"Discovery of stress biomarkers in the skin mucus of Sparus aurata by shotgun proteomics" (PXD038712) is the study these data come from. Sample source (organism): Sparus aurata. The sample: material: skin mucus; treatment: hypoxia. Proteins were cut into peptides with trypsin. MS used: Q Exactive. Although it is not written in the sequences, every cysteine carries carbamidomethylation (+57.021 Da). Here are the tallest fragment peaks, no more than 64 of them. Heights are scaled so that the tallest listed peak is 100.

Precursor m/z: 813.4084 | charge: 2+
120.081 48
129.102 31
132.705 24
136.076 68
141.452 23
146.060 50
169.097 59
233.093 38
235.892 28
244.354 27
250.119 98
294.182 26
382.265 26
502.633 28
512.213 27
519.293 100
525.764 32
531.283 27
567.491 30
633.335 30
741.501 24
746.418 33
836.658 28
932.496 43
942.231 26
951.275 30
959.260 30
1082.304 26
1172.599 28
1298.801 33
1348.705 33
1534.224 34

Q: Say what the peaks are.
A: 519.293 y4, 250.119 a2, 136.076 Y immonium, 169.097 PA internal, 120.081 F immonium, 932.496 y7, 1348.705 y11, 746.418 y6, 129.102 y1-H2O, 633.335 y5, 294.182 y2

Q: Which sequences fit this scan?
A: NYPATFWLNPQFK, near certain, 99%